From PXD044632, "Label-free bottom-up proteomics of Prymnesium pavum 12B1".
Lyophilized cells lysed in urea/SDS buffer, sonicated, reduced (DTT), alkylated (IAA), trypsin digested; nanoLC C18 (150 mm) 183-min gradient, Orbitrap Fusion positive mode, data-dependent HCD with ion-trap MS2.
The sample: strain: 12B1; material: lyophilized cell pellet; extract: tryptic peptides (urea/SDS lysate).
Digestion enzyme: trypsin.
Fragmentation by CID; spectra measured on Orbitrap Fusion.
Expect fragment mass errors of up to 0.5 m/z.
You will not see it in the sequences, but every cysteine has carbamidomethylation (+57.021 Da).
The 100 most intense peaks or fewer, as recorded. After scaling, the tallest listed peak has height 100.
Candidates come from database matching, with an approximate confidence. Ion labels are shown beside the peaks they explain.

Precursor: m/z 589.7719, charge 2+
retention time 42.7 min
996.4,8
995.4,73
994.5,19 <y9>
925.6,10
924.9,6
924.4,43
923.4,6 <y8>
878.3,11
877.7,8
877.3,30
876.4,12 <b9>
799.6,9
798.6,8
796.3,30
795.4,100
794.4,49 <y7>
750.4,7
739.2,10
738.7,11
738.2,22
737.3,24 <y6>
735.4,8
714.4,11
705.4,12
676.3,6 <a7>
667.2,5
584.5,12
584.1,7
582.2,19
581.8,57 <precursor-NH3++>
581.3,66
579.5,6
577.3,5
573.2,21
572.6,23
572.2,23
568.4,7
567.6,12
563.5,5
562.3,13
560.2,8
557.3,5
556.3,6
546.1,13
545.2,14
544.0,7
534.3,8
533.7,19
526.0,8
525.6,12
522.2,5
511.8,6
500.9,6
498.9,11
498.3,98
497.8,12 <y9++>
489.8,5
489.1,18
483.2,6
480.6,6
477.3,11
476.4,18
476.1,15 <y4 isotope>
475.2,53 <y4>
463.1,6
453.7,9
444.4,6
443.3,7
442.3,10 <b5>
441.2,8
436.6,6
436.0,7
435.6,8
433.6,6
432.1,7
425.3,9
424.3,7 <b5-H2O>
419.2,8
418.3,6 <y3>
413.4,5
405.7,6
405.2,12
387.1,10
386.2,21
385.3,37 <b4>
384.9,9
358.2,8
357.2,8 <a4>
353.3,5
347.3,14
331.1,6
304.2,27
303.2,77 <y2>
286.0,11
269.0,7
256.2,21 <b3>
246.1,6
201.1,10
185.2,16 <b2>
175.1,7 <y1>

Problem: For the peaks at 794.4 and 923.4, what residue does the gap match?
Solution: The gap is 129.0, which matches glutamate (E), residue mass 129.0.

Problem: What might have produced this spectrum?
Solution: {"LAAEGFDGDQR": "near certain"}

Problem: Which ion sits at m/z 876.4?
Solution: The ion at m/z 876.4 is b9, corresponding to the first 9 residues (LAAEGFDGD), charge 1+.

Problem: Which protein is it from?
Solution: Non-specific serine/threonine protein kinase (AB1Y20_000775, A0AB34K5W0), residues 843 to 853.

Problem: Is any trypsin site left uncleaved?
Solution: Count: 0.